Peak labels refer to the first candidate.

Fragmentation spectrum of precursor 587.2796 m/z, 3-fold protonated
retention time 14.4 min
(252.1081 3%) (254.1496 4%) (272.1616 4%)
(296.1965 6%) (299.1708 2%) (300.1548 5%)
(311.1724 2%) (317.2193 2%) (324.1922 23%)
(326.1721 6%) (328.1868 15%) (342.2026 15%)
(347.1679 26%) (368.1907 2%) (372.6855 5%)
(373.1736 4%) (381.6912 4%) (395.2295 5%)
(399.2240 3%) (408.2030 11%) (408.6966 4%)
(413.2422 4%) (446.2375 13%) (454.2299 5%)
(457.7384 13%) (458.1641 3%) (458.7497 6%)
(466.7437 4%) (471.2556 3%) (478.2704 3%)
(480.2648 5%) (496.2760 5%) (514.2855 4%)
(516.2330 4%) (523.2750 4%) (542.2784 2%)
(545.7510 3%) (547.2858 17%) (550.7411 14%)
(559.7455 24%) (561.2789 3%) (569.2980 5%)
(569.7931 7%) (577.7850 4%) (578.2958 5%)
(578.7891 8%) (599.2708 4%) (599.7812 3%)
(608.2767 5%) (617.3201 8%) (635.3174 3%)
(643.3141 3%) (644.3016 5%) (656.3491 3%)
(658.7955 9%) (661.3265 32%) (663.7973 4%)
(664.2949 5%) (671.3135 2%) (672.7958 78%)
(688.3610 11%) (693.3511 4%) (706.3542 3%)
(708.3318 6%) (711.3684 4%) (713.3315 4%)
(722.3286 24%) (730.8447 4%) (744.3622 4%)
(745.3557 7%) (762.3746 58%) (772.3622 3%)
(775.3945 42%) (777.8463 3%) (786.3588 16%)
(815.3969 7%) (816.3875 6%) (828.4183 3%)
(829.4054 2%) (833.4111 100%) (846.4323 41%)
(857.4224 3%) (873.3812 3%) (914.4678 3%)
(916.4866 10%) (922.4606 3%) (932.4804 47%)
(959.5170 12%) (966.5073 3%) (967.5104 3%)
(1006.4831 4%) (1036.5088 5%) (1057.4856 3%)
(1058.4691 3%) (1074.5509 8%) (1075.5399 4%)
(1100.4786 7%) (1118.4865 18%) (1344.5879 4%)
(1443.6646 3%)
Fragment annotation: 299.1708 y3-H2O; 300.1548 y3-NH3; 326.1721 PEV internal; 399.2240 y4-NH3; 454.2299 PEVQ internal; 514.2855 a4; 516.2330 b9 2+; 542.2784 b4; 550.7411 b10-H2O 2+; 559.7455 b10 2+; 599.2708 b11-H2O 2+; 608.2767 b11 2+; 663.7973 b12-H2O 2+; 664.2949 b12-H2O 2+ isotope; 671.3135 b5; 672.7958 b12 2+; 711.3684 y7-H2O; 713.3315 b13-H2O 2+; 722.3286 b13 2+; 777.8463 b14-NH3 2+; 786.3588 b14 2+; 873.3812 b7; 1100.4786 b10-H2O; 1118.4865 b10; 1344.5879 b12; 1443.6646 b13
Leading candidate: FRTHESDTGSPEVQVA, high
Molecular formula: C74H114N22O28
Theoretical neutral mass: 1758.8173 Da
Precursor error: -0.2 ppm
Share of listed intensity explained: 26%
Bond coverage: 9 of 15
Measured neutral mass: 1758.817 Da

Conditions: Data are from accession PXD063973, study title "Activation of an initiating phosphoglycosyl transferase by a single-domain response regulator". Sample source (organism): Myxococcus xanthus DK 1622. Recorded for this sample: strain: DK1622 background; material: cells. Proteolytic enzyme: trypsin. Tandem mass spectra were obtained on Orbitrap Exploris 480 by means of HCD fragmentation.